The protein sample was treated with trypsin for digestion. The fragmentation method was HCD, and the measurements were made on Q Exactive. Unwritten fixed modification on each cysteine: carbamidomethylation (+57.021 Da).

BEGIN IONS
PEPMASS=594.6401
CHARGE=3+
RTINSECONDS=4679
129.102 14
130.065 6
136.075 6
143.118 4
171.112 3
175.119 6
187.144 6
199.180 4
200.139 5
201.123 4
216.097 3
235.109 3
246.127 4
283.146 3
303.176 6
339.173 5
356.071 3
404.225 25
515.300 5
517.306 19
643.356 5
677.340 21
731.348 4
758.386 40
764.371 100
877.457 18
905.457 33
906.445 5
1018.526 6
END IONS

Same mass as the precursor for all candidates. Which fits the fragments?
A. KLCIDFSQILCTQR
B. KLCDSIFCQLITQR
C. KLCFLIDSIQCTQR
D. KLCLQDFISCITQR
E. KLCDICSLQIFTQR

Choose D, KLCLQDFISCITQR. The counts of b and y ions that match are 6 for A, 4 for B, 3 for C, 13 for D and 3 for E.

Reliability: confident
Peaks accounted for:
* 764.37 = y(6)
* 758.39 = b(6)
* 905.46 = b(7)
* 404.23 = y(3)
* 677.34 = y(5)
* 517.31 = y(4)
* 877.46 = y(7)
* 175.12 = y(1)
* 1018.53 = b(8)
* 303.18 = y(2)
* 339.17 = y(5)²⁺
* 515.30 = b(4)
* 643.36 = b(5)
* 201.12 = IS internal